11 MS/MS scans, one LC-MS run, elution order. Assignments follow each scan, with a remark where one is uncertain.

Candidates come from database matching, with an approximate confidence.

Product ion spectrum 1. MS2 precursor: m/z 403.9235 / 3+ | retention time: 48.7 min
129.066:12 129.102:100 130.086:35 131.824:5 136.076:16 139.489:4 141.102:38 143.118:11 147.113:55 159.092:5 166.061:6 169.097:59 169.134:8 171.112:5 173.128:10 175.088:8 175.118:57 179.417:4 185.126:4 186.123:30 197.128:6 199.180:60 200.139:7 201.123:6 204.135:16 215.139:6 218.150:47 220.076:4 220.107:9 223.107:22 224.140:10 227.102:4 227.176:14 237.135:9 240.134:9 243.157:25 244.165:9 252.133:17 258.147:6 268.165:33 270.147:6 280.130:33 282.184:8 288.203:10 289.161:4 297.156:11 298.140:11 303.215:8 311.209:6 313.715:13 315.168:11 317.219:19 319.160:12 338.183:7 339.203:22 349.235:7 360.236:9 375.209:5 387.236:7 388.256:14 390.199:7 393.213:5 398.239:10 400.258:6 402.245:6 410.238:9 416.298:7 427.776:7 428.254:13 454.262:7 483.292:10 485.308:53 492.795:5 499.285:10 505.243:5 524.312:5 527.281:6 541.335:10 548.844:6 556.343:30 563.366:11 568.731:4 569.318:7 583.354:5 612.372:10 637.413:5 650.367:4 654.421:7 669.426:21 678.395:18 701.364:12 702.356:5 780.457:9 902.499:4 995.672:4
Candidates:
1) LIEK[Carbamidomethyl]IAPAVAK (likely, 75%)
Peak annotations:
  147.113 y1
  218.150 y2
  317.219 y3
  388.256 y4
  485.308 y5
  243.157 y5++
  556.343 y6
  669.426 y7
  427.776 y8++
  548.844 y10++
  227.176 b2
  541.335 b4
  654.421 b5
  129.102 y1-H2O
  130.086 y1-NH3
  200.139 y2-H2O
  201.123 y2-NH3
  483.292 y9-H2O++
  524.312 b4-NH3
  199.180 a2
  240.134 internal-APA
  268.165 internal-PAV
  282.184 internal-IAP
  339.203 internal-APAV
  410.238 internal-IEK[Carbamidomethyl]-H2O
  428.254 internal-IEK[Carbamidomethyl]
  499.285 internal-EK[Carbamidomethyl]IA

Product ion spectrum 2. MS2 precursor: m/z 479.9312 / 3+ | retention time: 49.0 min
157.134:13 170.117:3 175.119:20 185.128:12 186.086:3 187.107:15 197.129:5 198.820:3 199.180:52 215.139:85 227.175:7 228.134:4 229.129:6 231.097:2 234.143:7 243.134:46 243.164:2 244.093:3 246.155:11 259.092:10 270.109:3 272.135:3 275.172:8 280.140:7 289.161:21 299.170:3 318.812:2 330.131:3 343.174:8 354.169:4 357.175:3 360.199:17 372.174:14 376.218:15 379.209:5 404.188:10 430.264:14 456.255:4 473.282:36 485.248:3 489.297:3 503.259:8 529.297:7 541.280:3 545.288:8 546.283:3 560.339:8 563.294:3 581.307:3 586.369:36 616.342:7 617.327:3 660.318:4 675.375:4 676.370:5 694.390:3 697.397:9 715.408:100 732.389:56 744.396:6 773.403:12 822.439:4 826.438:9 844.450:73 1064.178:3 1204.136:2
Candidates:
1) AAHVTTLQIVN[Deamidated]NR (very likely, 90%)
Elemental formula: C61H104N20O20
Calculated mass: 1436.7736 Da
Precursor error: -1.3 ppm
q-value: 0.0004
Peak annotations:
  175.119 y1
  289.161 y2
  404.188 y3
  503.259 y4
  616.342 y5
  744.396 y6
  456.255 y12+++
  280.140 b3
  379.209 b4
  581.307 b6
  694.390 b7
  822.439 b8
  272.135 y2-NH3
  485.248 y4-H2O
  563.294 b6-H2O
  676.370 b7-H2O

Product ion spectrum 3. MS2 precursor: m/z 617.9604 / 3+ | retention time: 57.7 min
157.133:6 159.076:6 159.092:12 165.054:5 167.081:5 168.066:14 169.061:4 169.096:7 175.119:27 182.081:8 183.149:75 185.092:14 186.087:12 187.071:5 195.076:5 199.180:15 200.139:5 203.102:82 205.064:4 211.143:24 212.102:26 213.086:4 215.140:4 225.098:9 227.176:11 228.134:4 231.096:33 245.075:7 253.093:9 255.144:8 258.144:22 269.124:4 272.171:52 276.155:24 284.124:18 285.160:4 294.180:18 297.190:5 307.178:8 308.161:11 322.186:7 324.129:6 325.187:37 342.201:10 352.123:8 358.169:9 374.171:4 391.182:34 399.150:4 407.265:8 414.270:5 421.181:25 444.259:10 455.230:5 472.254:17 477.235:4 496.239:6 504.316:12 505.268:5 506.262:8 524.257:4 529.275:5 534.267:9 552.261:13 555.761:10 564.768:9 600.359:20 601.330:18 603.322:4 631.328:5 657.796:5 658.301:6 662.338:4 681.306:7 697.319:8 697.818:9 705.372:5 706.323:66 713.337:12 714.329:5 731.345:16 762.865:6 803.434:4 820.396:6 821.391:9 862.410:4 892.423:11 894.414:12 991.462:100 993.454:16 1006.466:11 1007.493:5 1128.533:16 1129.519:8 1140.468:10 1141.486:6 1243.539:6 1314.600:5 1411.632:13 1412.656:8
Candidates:
1) TEPLPADHPYW[Oxidation]QEPR (very likely, 90%)
Elemental formula: C84H118N22O26
Calculated mass: 1850.8588 Da
Precursor error: +0.3 ppm
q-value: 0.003
Peak annotations:
  175.119 y1
  272.171 y2
  529.275 y4
  731.345 y5
  894.414 y6
  991.462 y7
  496.239 y7++
  1128.533 y8
  564.768 y8++
  1243.539 y9
  1314.600 y10
  657.796 y10++
  1411.632 y11
  706.323 y11++
  762.865 y12++
  231.096 b2
  255.144 y2-NH3
  713.337 y5-H2O
  714.329 y5-NH3
  555.761 y8-H2O++
  697.319 y11-H2O++
  697.818 y11-NH3++
  213.086 b2-H2O
  552.261 b10-H2O++
  203.102 a2
  159.076 internal-AD-CO
  169.096 internal-PA
  183.149 internal-PL-CO
  187.071 internal-AD
  211.143 internal-PL
  225.098 internal-DH-CO
  253.093 internal-DH
  284.124 internal-PAD
  324.129 internal-ADH
  421.181 internal-PADH
  159.092 Imm-W
  658.301 y10++ isotope

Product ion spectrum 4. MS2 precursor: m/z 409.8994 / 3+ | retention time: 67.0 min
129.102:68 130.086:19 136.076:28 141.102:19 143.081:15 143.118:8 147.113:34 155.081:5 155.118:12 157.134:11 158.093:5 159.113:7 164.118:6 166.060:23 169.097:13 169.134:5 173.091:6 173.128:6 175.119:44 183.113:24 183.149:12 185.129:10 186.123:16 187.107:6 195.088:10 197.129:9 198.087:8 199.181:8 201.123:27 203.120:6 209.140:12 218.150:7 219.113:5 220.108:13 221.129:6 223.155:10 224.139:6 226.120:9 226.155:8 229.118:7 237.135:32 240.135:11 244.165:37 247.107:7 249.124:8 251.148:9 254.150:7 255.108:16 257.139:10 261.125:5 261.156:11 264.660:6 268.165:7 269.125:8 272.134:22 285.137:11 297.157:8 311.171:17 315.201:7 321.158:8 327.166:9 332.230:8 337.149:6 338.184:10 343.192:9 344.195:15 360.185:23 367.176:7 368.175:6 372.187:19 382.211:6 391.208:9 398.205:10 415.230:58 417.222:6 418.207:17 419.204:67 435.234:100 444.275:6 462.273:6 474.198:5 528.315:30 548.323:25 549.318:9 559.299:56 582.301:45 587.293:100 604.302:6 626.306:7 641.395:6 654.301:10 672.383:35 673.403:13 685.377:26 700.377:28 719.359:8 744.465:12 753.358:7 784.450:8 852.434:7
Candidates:
1) DRFPALLAT[Dehydrated]NK (very likely, 90%)
Elemental formula: C56H90N16O15
Calculated mass: 1226.6772 Da
Precursor error: -0.6 ppm
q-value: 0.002
Peak annotations:
  147.113 y1
  261.156 y2
  344.195 y3
  415.230 y4
  528.315 y5
  264.660 y5++
  641.395 y6
  272.134 b2
  419.204 b3
  587.293 b5
  700.377 b6
  129.102 y1-H2O
  130.086 y1-NH3
  327.166 y3-NH3
  398.205 y4-NH3
  548.323 y10-NH3++
  255.108 b2-NH3
  391.208 a3
  559.299 a5
  672.383 a6
  268.165 internal-LAT[Dehydrated]
  269.125 internal-AT[Dehydrated]N
  382.211 internal-LAT[Dehydrated]N

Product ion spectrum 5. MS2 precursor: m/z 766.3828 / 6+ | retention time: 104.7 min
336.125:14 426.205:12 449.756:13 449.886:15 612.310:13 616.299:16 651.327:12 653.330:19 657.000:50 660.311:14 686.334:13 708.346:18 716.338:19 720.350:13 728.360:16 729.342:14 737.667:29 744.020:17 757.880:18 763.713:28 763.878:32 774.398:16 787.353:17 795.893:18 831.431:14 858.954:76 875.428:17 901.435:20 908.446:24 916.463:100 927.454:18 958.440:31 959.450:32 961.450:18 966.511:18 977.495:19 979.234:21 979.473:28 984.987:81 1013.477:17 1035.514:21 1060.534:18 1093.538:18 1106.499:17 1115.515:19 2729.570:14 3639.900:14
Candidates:
1) WATHGKPDTVNAHPHFSDETIALVHN[Deamidated]GIIENYEPLRDELR (toss-up, 50%)
2) WATHGKPDTVNAHPHFSDETIALVHNGIIEN[Deamidated]YEPLRDELR (long shot, 5%)
Same sequence; the site is what is uncertain.
Peak annotations, assuming the first:
  449.756 y7++
  858.954 y14++
  916.463 y15++
  984.987 y16++
  657.000 y16+++
  1093.538 b10
  708.346 b13++
  875.428 b8-H2O
  1106.499 b20-NH3++

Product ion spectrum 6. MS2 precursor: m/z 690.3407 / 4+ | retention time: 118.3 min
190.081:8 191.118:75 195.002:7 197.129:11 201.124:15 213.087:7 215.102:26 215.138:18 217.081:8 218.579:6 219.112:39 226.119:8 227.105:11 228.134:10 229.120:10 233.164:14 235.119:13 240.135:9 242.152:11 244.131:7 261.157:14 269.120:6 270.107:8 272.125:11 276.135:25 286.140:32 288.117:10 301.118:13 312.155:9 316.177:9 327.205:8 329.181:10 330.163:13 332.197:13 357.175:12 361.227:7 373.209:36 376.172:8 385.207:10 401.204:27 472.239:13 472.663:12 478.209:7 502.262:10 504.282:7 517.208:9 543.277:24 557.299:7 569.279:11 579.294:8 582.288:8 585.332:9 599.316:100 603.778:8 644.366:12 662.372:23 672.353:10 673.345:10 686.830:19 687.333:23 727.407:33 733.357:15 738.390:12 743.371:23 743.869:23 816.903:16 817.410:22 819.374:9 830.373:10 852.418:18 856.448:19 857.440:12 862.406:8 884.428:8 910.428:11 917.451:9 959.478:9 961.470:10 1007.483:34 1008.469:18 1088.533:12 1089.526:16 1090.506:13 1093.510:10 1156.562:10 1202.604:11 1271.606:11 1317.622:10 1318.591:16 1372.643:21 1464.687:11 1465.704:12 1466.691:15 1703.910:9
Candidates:
1) ITDAIAAVDGQAFLTDNWEKPPTER (very likely, 90%)
Elemental formula: C122H188N32O41
Calculated mass: 2757.3610 Da
Precursor error: -9.9 ppm
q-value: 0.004
Peak annotations:
  502.262 y4
  599.316 y5
  727.407 y6
  856.448 y7
  1156.562 y9
  1271.606 y10
  1372.643 y11
  686.830 y11++
  743.371 y12++
  816.903 y13++
  852.418 y14++
  215.138 b2
  330.163 b3
  401.204 b4
  585.332 b6
  582.288 y5-NH3
  197.129 b2-H2O
  312.155 b3-H2O
  373.209 a4
  242.152 internal-AAV
  270.107 internal-TDA-H2O
  272.125 internal-VDG
  286.140 internal-AVD
  288.117 internal-TDA
  332.197 internal-AFL
  357.175 internal-AAVD
  687.333 y11++ isotope
  743.869 y12++ isotope
  817.410 y13++ isotope

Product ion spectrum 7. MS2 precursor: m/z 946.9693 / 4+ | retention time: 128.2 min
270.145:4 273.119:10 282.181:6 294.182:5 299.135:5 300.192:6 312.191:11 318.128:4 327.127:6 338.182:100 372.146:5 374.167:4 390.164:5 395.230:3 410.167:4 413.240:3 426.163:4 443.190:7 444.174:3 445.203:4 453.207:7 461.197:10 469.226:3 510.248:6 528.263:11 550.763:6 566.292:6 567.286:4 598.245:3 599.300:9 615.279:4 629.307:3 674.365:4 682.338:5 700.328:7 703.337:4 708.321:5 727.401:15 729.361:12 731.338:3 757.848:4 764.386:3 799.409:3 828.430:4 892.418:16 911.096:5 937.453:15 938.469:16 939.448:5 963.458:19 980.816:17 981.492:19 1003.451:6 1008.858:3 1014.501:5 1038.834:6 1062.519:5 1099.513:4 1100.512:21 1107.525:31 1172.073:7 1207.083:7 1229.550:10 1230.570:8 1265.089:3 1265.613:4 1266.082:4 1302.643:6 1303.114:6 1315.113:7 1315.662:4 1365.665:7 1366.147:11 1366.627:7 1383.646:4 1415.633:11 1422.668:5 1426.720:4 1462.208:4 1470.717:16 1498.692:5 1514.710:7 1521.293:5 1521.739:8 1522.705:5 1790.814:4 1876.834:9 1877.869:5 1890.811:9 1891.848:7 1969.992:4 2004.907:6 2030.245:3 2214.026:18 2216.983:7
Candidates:
1) LVSTSNAATPLTTDAKPLLTC[Carbamidomethyl]DVWEHAYYIDYR (near certain, 99%)
Elemental formula: C170H258N42O54S
Calculated mass: 3783.8454 Da
Precursor error: +0.7 ppm
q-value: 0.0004
Peak annotations:
  338.182 y2
  453.207 y3
  566.292 y4
  729.361 y5
  892.418 y6
  963.458 y7
  1100.512 y8
  550.763 y8++
  1229.550 y9
  615.279 y9++
  1415.633 y10
  708.321 y10++
  1514.710 y11
  757.848 y11++
  1890.811 y14
  2214.026 y17
  1107.525 y17++
  1207.083 y19++
  1315.113 y21++
  1365.665 y22++
  1470.717 y24++
  980.816 y24+++
  1014.501 y25+++
  300.192 b3
  1462.208 y24-NH3++
  282.181 b3-H2O
  1426.720 b15-NH3
  270.145 internal-ATP
  273.119 internal-SNA
  294.182 internal-TPL-H2O
  312.191 internal-TPL
  318.128 internal-TTD
  374.167 internal-TSNA
  390.164 internal-STSN
  413.240 internal-TPLT
  528.263 internal-PLTTD
  599.300 internal-PLTTDA
  700.328 internal-PLLTC[Carbamidomethyl]D

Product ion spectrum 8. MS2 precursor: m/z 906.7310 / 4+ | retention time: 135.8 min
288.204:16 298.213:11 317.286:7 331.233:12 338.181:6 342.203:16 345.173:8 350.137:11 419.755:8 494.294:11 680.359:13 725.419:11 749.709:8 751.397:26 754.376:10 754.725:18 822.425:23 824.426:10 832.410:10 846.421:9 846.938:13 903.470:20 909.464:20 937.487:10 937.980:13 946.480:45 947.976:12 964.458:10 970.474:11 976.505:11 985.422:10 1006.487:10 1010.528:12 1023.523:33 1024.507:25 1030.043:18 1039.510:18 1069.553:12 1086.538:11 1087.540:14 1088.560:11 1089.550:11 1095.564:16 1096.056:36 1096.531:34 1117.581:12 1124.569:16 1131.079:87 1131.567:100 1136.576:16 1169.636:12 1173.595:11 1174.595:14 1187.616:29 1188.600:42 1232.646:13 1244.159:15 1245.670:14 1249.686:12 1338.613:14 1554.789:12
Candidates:
1) GMRPLAVLGDNITTDHLSPSNAILLNSAAGEYLAK picked at isotope +1 (near certain, 99%)
Elemental formula: C158H260N44O51S
Calculated mass: 3621.8825 Da
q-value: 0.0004
Peak annotations:
  331.233 y3
  494.294 y4
  680.359 y6
  751.397 y7
  822.425 y8
  909.464 y9
  1023.523 y10
  1136.576 y11
  1249.686 y12
  345.173 b3
  725.419 b7
  419.755 b8++
  1010.528 b10
  1124.569 b11
  1554.789 b15
  846.421 b16++
  946.480 b18++
  1095.564 b21++
  1131.079 b22++
  754.376 b22+++
  1187.616 b23++
  1244.159 b24++
  1006.487 y10-NH3
  1232.646 y12-NH3
  937.487 b18-H2O++
  937.980 b18-NH3++
  1086.538 b21-H2O++
  298.213 internal-AIL
  338.181 internal-HLS

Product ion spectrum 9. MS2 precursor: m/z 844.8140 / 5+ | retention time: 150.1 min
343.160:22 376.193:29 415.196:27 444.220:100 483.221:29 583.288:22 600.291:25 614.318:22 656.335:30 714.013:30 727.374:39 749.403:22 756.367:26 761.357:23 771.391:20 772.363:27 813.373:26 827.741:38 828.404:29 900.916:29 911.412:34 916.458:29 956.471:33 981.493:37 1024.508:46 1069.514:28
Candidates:
1) DVQGTVPAPLNYAPPGYPPFPGAIC[Carbamidomethyl]TSVNDVIC[Carbamidomethyl]HGIPGDR picked at isotope +1 (toss-up, 60%)
Peak annotations:
  444.220 y4
  614.318 y6
  376.193 y7++
  911.412 y8
  1024.508 y9
  1069.514 y20++
  343.160 b3
  600.291 b6
  761.357 y14-NH3++
  483.221 b5-H2O
  415.196 internal-PPGY
  656.335 internal-PAPLNY

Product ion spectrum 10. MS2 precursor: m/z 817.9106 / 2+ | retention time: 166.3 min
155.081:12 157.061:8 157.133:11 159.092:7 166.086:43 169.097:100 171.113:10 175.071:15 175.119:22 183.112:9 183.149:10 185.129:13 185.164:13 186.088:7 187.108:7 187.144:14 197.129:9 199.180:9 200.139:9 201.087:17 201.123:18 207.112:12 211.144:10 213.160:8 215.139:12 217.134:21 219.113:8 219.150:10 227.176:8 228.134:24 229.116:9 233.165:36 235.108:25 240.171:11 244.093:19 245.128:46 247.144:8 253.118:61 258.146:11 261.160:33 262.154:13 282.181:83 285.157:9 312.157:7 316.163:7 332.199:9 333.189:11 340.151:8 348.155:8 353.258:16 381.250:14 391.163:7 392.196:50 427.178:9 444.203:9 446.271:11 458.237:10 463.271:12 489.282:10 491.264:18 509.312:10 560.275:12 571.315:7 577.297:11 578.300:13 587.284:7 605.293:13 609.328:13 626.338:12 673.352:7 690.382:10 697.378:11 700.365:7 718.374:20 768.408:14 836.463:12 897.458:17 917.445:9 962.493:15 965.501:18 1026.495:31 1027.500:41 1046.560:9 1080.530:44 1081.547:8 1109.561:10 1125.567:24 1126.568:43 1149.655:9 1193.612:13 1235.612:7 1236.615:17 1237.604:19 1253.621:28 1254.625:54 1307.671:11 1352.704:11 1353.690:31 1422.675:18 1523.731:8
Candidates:
1) LFAESGLPFFVSSSF (near certain, 99%)
Elemental formula: C80H111N15O22
Calculated mass: 1633.8028 Da
Precursor error: +2.3 ppm
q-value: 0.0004
Peak annotations:
  166.086 y1
  253.118 y2
  340.151 y3
  427.178 y4
  917.445 y8
  261.160 b2
  332.199 b3
  605.293 b6
  718.374 b7
  962.493 b9
  1109.561 b10
  235.108 y2-H2O
  587.284 b6-H2O
  700.365 b7-H2O
  233.165 a2
  577.297 a6
  690.382 a7

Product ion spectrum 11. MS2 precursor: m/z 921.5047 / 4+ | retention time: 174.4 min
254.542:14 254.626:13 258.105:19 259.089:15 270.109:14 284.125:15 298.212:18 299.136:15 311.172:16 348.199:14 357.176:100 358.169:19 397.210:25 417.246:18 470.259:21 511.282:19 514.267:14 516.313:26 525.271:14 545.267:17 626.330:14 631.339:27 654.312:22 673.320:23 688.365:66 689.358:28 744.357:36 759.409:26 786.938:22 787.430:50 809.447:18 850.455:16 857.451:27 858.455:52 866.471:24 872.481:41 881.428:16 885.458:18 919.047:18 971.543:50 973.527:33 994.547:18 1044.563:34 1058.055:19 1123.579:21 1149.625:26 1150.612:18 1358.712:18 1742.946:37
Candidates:
1) AMLEDIAILTGGTVIAEEIGLTLEK[Carbamidomethyl]ATLQDLGQAK (toss-up, 40%)
Peak annotations:
  516.313 y5
  631.339 y6
  872.481 y8
  973.527 y9
  1044.563 y10
  1358.712 y12
  786.938 y14++
  1742.946 y16
  1149.625 y21++
  673.320 b6
  744.357 b7
  514.267 y10-NH3++
  298.212 internal-IAI
  357.176 internal-LQD
  470.259 internal-LQDL

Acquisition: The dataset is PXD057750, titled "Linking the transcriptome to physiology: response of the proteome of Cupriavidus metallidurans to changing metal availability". Sample organism: Cupriavidus metallidurans CH34. The sample: medium: Tris-buffered mineral salt medium with sodium gluconate. The protease here was trypsin. Tandem mass spectra were obtained on Orbitrap Exploris 480 by means of HCD fragmentation.